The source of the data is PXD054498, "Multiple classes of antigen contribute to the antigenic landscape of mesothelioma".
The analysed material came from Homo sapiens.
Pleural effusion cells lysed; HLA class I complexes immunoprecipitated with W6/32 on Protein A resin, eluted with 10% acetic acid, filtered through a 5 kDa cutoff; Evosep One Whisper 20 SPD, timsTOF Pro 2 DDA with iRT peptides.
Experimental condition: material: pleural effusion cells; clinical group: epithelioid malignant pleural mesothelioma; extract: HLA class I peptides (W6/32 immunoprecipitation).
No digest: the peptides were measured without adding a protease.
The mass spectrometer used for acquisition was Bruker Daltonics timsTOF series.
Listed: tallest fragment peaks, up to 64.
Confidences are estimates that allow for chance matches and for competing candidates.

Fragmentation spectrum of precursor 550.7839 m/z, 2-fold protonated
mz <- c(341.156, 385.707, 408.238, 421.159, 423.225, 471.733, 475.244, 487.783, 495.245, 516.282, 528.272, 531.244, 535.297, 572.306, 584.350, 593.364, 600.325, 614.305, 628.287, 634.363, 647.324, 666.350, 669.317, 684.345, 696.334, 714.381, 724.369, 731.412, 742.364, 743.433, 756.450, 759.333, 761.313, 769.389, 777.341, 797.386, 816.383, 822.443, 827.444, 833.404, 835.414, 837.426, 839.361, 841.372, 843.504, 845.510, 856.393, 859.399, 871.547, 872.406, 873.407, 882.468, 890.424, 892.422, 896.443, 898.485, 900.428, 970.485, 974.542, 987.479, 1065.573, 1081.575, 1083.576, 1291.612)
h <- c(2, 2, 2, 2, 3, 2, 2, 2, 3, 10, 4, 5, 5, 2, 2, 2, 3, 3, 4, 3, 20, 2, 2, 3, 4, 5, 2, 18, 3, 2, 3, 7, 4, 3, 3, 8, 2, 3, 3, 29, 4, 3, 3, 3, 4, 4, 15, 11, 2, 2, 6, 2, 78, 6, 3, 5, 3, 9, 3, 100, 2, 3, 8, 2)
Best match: LPGWMRNNL [almost certain, 99%]
Calculated monoisotopic mass: 1099.5597 Da | Matched intensity: 52% | Protein match: Patatin-like phospholipase domain-containing protein 2 (PNPLA2, Q96AD5) | Measured neutral mass: 1099.553 Da
Fragment annotation: 341.156 (int(PGW)) | 516.282 (y(4)) | 531.244 (int(GWMR)) | 647.324 (y(5)) | 816.383 (y(6)-17) | 833.404 (y(6)) | 890.424 (y(7)) | 987.479 (y(8))